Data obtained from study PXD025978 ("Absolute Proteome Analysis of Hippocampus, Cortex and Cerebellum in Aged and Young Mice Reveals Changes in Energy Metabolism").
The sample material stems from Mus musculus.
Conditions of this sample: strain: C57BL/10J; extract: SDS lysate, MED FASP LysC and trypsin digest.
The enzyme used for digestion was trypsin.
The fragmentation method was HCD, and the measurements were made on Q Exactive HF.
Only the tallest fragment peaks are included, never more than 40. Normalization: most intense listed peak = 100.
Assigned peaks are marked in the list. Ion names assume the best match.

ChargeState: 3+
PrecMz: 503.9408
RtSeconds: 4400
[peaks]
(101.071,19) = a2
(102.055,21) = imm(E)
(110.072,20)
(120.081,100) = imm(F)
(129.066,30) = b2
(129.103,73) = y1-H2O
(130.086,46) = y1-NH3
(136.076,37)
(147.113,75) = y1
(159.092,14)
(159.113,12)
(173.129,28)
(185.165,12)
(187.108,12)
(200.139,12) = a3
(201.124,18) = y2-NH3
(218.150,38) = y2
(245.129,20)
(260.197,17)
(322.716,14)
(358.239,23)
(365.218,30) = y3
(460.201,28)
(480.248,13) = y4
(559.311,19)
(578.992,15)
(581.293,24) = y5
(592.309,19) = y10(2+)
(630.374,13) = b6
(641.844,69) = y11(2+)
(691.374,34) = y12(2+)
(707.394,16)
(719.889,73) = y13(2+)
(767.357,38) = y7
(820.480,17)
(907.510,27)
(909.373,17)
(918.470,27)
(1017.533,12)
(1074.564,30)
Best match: AGVVRFLGETDFAK
ID confidence: 99%
Modifications: none
Molecular formula: C69H108N18O20
Precursor error: +1.2 ppm
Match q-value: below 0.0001
Protein match: CAP-Gly domain-containing linker protein 1 (Clip1, Q922J3)
Location: 224-237
Species: Mus musculus
Precursor neutral mass: 1508.801 Da
Order taken from the database: R5-F6, G8-E9